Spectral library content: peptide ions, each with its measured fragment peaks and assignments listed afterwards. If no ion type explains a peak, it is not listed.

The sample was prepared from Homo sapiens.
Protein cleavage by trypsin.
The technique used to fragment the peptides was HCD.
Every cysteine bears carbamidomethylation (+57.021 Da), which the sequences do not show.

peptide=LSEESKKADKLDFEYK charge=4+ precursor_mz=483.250
102.056 8 imm(E)
120.081 31 imm(F)
129.103 100 y1-H2O
130.087 18 y1-NH3
136.076 24 imm(Y)
147.113 22 y1
173.128 7 a2
183.113 4 b2-H2O
201.124 6 b2
292.165 2 y2-H2O
310.177 20 y2
392.146 2 DFE internal
558.804 2 b10^2
586.284 9 y4
628.824 3 y10^2
674.345 4 b6
701.312 9 y5
736.394 2 y12^2
791.910 4 y13-H2O^2
800.919 2 y13^2
814.392 6 y6
942.503 4 y7
1128.546 3 y9
Conf.: almost certain, 99%

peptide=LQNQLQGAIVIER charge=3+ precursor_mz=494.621
175.119 48 y1
225.123 8 b2-NH3
242.149 41 b2
284.197 10 AIV internal
299.172 5 LQG internal
304.162 9 y2
356.194 8 b3
417.246 67 y3
484.252 40 b4
516.315 100 y4
597.343 7 b5
629.396 52 y5
700.441 8 y6
757.462 82 y7
765.396 8 b7-NH3
868.491 10 y8-NH3
Conf.: almost certain, 99%